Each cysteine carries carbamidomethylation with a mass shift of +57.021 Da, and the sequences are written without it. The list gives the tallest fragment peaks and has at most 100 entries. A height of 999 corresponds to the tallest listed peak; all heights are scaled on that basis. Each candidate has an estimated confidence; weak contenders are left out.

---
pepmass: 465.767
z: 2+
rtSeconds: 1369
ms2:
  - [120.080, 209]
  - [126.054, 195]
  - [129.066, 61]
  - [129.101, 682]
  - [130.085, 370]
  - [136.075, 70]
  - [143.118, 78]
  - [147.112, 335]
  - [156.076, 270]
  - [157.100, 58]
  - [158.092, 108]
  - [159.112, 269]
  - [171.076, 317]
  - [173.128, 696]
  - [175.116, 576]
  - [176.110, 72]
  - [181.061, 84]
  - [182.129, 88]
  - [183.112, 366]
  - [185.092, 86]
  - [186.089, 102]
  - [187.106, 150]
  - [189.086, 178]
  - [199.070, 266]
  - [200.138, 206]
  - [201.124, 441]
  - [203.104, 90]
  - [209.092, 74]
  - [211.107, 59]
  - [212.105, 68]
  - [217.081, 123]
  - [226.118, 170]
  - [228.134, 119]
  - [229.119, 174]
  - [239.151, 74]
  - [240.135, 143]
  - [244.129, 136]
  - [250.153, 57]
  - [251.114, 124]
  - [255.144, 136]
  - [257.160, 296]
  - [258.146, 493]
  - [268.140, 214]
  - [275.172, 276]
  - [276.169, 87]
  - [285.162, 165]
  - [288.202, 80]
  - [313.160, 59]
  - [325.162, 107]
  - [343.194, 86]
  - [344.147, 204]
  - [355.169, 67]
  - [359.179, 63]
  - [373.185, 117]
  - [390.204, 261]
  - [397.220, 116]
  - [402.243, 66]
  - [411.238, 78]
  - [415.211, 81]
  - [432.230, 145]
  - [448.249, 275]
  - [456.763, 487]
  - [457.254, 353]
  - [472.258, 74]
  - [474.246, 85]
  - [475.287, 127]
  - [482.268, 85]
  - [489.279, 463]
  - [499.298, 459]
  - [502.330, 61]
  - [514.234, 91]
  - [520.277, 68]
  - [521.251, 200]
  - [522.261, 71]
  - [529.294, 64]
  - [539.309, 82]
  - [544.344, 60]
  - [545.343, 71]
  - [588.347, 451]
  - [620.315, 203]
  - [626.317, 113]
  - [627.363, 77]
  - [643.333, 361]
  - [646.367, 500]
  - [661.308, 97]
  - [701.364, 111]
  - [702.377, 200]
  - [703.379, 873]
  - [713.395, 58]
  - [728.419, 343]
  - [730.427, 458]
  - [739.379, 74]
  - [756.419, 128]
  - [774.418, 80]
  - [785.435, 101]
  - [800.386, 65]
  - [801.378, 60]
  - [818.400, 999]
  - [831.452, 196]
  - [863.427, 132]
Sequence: QRFPNIR - 99%
Modifications: none
Bond coverage: 5 of 6
Protein: Peroxisomal sarcosine oxidase (Pipox, Q9D826)
Location: 127-133
Neutral mass: 929.519 Da
Order not fixed by the main ion series: Q1-R2
Ion assignments:
m/z 120.08: immonium F
m/z 158.09: y(1)-NH3
m/z 175.12: y(1)
m/z 250.15: y(4) 2+
m/z 268.14: b(2)-NH3
m/z 285.16: b(2)
m/z 288.20: y(2)
m/z 313.16: b(5)-H2O 2+
m/z 402.24: y(3)
m/z 415.21: b(3)-NH3
m/z 432.23: b(3)
m/z 456.76: p-H2O 2+
m/z 457.25: p-NH3 2+
m/z 472.26: internal FPNI
m/z 482.27: y(4)-NH3
m/z 499.30: y(4)
m/z 529.29: b(4)
m/z 643.33: b(5)
m/z 646.37: y(5)
m/z 728.42: a(6)
m/z 739.38: b(6)-NH3
m/z 756.42: b(6)
m/z 785.44: y(6)-NH3
Apparently also in the isolation window: IDDVVNTR (2+), giving b(2) 229.12, b(3) 344.15, y(4) 489.28, y(5) 588.35, y(7) 818.40

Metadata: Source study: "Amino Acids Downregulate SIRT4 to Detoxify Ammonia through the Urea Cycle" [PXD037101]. Sample species: Mus musculus. Protein digestion was performed with trypsin. Instrument: Orbitrap Fusion Lumos (fragmentation by HCD).